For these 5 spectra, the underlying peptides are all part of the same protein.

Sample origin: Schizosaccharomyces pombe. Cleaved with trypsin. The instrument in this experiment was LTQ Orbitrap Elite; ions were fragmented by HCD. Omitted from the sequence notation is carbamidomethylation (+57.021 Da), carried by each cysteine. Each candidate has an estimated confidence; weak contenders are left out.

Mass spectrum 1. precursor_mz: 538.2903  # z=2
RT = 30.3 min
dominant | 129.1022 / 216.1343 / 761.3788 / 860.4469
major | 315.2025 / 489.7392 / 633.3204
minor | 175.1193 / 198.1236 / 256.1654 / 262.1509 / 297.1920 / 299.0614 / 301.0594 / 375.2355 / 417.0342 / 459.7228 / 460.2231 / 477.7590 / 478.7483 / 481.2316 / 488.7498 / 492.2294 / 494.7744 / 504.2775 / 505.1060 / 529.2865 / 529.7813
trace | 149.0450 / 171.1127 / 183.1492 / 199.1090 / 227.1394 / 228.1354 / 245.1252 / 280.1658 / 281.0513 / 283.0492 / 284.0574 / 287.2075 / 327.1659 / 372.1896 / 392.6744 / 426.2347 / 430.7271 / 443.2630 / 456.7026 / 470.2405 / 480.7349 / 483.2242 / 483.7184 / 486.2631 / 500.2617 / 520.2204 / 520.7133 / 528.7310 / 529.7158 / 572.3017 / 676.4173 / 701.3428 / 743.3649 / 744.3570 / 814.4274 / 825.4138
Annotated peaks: 175.1193 (y1 +R), 262.1509 (y2 +S), 375.2355 (y3 +I), 504.2775 (y4 +E), 633.3204 (y5 +E), 761.3788 (y6 +Q), 860.4469 (y7 +V), 430.7271 (y7++), 494.7744 (y8++ +K), 216.1343 (b2 +SK), 315.2025 (b3 +V), 443.2630 (b4 +Q), 572.3017 (b5 +E), 701.3428 (b6 +E), 814.4274 (b7 +I), 245.1252 (y2-NH3), 486.2631 (y4-H2O), 743.3649 (y6-H2O), 744.3570 (y6-NH3), 372.1896 (y6-H2O++), 198.1236 (b2-H2O), 199.1090 (b2-NH3), 297.1920 (b3-H2O), 426.2347 (b4-NH3), 287.2075 (a3), 529.2865 (parent-H2O++), 529.7813 (parent-NH3++), 228.1354 (int. VQ)
Call: SKVQEEISR (almost certain, 99%)

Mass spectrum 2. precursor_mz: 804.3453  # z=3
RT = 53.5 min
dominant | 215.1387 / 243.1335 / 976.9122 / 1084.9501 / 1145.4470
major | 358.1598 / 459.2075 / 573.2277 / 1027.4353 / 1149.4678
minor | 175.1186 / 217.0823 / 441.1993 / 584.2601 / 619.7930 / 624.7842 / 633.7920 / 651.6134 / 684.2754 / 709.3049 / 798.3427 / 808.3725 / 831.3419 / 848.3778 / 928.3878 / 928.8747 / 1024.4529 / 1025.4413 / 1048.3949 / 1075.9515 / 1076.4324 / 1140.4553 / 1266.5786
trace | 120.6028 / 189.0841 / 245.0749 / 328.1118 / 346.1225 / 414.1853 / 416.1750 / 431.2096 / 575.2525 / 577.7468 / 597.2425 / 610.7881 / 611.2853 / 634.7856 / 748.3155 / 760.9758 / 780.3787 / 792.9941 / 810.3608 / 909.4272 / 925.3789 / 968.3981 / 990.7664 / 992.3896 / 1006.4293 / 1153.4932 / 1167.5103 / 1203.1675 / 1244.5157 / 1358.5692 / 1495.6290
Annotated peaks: 175.1186 (y1 +R), 597.2425 (y4 +CFD), 684.2754 (y5 +S), 831.3419 (y6 +F), 416.1750 (y6++), 1048.3949 (y8 +GC), 1145.4470 (y9 +P), 573.2277 (y9++), 1244.5157 (y10 +V), 1358.5692 (y11 +N), 1495.6290 (y12 +H), 748.3155 (y12++), 848.3778 (y14++ +SL), 928.3878 (y15++ +C), 976.9122 (y16++ +P), 1027.4353 (y17++ +T), 1084.9501 (y18++ +D), 1149.4678 (y19++ +E), 243.1335 (b2 +IE), 358.1598 (b3 +D), 459.2075 (b4 +T), 1167.5103 (b10), 584.2601 (b10++), 1266.5786 (b11 +V), 633.7920 (b11++), 968.3981 (y16-NH3++), 1075.9515 (y18-H2O++), 1076.4324 (y18-NH3++), 1140.4553 (y19-H2O++), 441.1993 (b4-H2O), 575.2525 (b10-H2O++), 624.7842 (b11-H2O++), 215.1387 (a2), 431.2096 (a4), 798.3427 (parent-H2O+++), 217.0823 (int. DT), 245.0749 (int. ED), 328.1118 (int. EDT-H2O), 346.1225 (int. EDT), 709.3049 (int. PCSLHN)
Call: IEDTPCSLHNVPGCFSCFDR (almost certain, 99%)

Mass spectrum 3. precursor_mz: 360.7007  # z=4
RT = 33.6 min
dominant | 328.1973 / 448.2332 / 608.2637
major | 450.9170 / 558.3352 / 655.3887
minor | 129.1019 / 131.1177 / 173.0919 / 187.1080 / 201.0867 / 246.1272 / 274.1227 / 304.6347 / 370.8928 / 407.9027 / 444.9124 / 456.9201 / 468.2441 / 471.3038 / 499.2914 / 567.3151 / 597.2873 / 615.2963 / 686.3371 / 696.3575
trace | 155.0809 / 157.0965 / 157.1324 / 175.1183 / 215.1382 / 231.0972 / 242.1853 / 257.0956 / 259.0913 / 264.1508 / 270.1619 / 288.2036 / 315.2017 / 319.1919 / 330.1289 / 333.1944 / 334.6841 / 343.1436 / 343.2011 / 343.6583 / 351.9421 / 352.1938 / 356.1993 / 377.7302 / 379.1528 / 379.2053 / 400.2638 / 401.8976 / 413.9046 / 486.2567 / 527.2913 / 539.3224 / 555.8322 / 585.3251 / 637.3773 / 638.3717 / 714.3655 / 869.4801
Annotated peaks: 400.2638 (y3 +RPK), 471.3038 (y4 +A), 558.3352 (y5 +S), 655.3887 (y6 +P), 328.1973 (y6++), 377.7302 (y7++ +V), 869.4801 (y8 +D), 499.2914 (y9++ +K), 333.1944 (y9+++), 555.8322 (y10++ +L), 370.8928 (y10+++), 413.9046 (y11+++ +E), 456.9201 (y12+++ +E), 201.0867 (b2 +AE), 330.1289 (b3 +E), 686.3371 (b6 +LKD), 129.1019 (y1-H2O), 637.3773 (y6-H2O), 319.1919 (y6-H2O++), 173.0919 (a2), 356.1993 (parent-H2O++++), 486.2567 (int. ELKD)
Call: AEELKDVPSARPK (almost certain, 99%)

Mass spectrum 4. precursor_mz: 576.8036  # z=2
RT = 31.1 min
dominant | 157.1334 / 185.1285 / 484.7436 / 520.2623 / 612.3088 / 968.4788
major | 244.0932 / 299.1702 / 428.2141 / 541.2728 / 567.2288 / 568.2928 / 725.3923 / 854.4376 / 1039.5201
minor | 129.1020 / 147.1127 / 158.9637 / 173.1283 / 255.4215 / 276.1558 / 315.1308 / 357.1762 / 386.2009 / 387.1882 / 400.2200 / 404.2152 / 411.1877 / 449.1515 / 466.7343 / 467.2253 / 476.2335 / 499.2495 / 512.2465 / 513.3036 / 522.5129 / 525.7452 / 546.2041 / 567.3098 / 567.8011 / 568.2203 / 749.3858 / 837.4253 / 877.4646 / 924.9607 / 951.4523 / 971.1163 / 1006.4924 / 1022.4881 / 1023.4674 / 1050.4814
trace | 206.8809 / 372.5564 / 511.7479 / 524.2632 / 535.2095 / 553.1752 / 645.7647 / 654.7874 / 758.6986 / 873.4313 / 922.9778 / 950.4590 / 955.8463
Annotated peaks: 147.1127 (y1 +K), 276.1558 (y2 +E), 404.2152 (y3 +Q), 541.2728 (y4 +H), 612.3088 (y5 +A), 725.3923 (y6 +L), 854.4376 (y7 +E), 968.4788 (y8 +N), 484.7436 (y8++), 1039.5201 (y9 +A), 520.2623 (y9++), 185.1285 (b2 +IA), 299.1702 (b3 +N), 428.2141 (b4 +E), 1006.4924 (b9), 129.1020 (y1-H2O), 386.2009 (y3-H2O), 387.1882 (y3-NH3), 951.4523 (y8-NH3), 476.2335 (y8-NH3++), 1022.4881 (y9-NH3), 511.7479 (y9-NH3++), 411.1877 (b4-NH3), 157.1334 (a2), 400.2200 (a4), 567.8011 (parent-H2O++), 568.2928 (parent-NH3++), 244.0932 (int. NE), 315.1308 (int. ANE), 357.1762 (int. NEL)
Call: IANELAHQEK (almost certain, 99%)

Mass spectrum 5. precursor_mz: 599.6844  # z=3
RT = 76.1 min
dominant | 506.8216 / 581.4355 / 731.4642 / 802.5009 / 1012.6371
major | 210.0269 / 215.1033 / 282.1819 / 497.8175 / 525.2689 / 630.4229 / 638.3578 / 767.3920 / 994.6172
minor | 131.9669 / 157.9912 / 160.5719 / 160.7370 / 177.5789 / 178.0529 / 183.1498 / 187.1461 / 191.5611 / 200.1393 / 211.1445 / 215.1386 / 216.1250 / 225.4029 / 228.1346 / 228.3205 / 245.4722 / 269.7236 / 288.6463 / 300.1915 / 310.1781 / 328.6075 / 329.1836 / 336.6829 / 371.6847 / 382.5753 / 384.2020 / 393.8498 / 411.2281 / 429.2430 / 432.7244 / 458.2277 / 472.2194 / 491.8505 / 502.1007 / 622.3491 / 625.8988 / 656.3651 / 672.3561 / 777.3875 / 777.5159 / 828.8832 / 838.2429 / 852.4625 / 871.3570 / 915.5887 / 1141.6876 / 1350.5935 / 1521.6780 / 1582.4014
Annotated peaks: 187.1461 (y3++ +ILK), 630.4229 (y6 +GTV), 731.4642 (y7 +T), 802.5009 (y8 +A), 915.5887 (y9 +L), 1012.6371 (y10 +P), 506.8216 (y10++), 1141.6876 (y11 +E), 215.1033 (b2 +[+42.0106]-AT), 656.3651 (b6), 994.6172 (y10-H2O), 497.8175 (y10-H2O++), 310.1781 (b3-H2O), 411.2281 (b4-H2O), 525.2689 (b5-H2O), 638.3578 (b6-H2O), 767.3920 (b7-H2O), 300.1915 (a3), 183.1498 (int. PL-CO), 200.1393 (int. NL-CO), 211.1445 (int. PL), 215.1386 (int. TL), 228.1346 (int. NL), 282.1819 (int. PLA), 329.1836 (int. LTN), 458.2277 (int. TNLE)
Call: [+42.0106]-ATLTNLEPLATGTVILK (almost certain, 99%)

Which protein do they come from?
Peptidylprolyl isomerase cyp7 (cyp7, O42941).

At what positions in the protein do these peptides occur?
ATLTNLEPLATGTVILK (2-18), IANELAHQEK (186-195), SKVQEEISR (293-301), IEDTPCSLHNVPGCFSCFDR (387-406), AEELKDVPSARPK (442-454).

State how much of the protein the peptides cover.
Sequence coverage: 69/463 residues, 15%.